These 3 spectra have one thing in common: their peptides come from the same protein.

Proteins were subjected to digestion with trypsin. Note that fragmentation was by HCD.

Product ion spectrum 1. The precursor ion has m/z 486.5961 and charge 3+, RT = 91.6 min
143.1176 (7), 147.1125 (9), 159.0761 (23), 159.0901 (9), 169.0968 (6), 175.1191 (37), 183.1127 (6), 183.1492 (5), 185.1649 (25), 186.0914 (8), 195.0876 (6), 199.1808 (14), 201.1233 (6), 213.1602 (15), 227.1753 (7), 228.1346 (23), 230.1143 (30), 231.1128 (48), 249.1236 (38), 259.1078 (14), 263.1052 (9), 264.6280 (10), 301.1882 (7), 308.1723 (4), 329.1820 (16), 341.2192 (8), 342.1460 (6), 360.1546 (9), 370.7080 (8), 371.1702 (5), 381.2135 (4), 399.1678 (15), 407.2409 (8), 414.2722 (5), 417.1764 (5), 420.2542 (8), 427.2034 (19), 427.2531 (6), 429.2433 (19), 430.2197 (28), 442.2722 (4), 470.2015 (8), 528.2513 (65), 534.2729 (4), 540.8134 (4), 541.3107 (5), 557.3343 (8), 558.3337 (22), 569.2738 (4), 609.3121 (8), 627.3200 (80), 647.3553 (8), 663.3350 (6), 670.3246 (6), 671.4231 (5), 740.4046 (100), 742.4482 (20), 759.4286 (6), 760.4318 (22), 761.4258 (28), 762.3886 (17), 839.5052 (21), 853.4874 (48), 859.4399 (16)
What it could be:
- EFTGAVILVTHDR, probability 99%
Peak identities:
ion	m/z
internal-TG	159.0761
y1+	175.1191
internal-VT-H2O	183.1127
internal-VI-CO	185.1649
internal-IL-CO	199.1808
internal-VT	201.1233
internal-VI	213.1602
internal-IL	227.1753
internal-GAV	228.1346
internal-TGA	230.1143
a2+	249.1236
b2-H2O+	259.1078
y4++	264.6280
internal-TGAV	329.1820
internal-GAVI	341.2192
b3-H2O+	360.1546
y6++	370.7080
b4-H2O+	417.1764
y3+	427.2034
y7++	427.2531
y4+	528.2513
y10++	540.8134
y10++ M+1	541.3107
y5-H2O+	609.3121
y5+	627.3200
y6+	740.4046
y7+	853.4874

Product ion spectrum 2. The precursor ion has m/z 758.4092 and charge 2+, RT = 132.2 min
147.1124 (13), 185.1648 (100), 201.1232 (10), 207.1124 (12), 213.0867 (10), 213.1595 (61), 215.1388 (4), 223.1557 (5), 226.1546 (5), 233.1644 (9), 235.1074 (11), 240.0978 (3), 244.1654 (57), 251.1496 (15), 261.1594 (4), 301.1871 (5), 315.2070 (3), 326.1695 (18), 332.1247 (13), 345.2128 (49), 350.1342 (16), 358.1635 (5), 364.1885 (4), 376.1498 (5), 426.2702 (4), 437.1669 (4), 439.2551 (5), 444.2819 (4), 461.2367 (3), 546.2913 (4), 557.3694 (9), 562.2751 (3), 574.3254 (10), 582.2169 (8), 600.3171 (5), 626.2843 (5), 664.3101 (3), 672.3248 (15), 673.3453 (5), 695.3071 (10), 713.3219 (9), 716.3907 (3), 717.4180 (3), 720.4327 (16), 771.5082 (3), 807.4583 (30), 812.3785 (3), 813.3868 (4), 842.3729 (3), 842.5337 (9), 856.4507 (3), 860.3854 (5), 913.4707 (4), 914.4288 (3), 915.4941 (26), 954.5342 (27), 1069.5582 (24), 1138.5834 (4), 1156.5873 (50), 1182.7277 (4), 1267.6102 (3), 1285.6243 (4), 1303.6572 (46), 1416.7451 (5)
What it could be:
- VLFSDFSYLVTPK, probability 99%
Peak identities:
ion	m/z
y1+	147.1124
a2+	185.1648
internal-VT	201.1232
internal-FS-CO	207.1124
b2+	213.1595
y2-H2O+	226.1546
internal-LF-CO	233.1644
internal-FS	235.1074
y2+	244.1654
internal-LF	261.1594
internal-FSD-H2O	332.1247
y3+	345.2128
internal-FSD	350.1342
internal-SYL	364.1885
y4-H2O+	426.2702
internal-SDFS	437.1669
y4+	444.2819
y5+	557.3694
y6+	720.4327
y7+	807.4583
y8+	954.5342
y9+	1069.5582
y10-H2O+	1138.5834
y10+	1156.5873
y11+	1303.6572
y12+	1416.7451

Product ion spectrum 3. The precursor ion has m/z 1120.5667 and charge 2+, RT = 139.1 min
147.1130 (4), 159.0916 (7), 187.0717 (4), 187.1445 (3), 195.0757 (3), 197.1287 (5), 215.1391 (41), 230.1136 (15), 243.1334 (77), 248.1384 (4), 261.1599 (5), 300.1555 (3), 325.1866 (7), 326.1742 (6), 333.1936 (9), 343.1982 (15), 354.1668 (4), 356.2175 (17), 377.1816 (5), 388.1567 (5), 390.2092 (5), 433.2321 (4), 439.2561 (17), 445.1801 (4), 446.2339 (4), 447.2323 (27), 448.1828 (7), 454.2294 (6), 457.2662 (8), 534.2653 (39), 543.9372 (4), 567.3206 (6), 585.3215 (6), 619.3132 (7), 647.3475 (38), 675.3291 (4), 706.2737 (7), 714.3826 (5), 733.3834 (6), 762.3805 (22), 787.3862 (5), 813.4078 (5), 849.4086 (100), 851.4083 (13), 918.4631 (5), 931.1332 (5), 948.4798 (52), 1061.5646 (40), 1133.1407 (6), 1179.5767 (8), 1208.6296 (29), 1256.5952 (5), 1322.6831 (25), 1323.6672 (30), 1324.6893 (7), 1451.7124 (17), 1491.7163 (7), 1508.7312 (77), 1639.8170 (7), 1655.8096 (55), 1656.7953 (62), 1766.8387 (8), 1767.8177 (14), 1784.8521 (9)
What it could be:
- LELTQFGENFLVSDLSGGWK, probability 99%
Peak identities:
ion	m/z
y1+	147.1130
immonium W	159.0916
internal-GE	187.0717
a2+	215.1391
internal-TQ	230.1136
b2+	243.1334
internal-FL	261.1599
internal-LTQ-H2O	325.1866
y2+	333.1936
internal-LTQ	343.1982
b3+	356.2175
internal-TQF	377.1816
y3+	390.2092
b4-H2O+	439.2561
y4+	447.2323
internal-FGEN	448.1828
b4+	457.2662
y5+	534.2653
b5-H2O+	567.3206
b5+	585.3215
y6+	647.3475
b6-H2O+	714.3826
y7+	762.3805
y8+	849.4086
b8+	918.4631
y9+	948.4798
y10+	1061.5646
b10+	1179.5767
y11+	1208.6296
y12+	1322.6831
y13+	1451.7124
y14-NH3+	1491.7163
y14+	1508.7312
y15+	1655.8096
y16-NH3+	1766.8387

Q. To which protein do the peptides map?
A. ABC transporter ATP-binding protein (B9G79_13625, A0A1Z3NAS3, Bdellovibrio bacteriovorus).

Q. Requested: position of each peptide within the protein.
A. LELTQFGENFLVSDLSGGWK (108-127), VLFSDFSYLVTPK (303-315), EFTGAVILVTHDR (455-467).

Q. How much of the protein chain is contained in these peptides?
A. Together they cover 46 out of 603 residues (8%).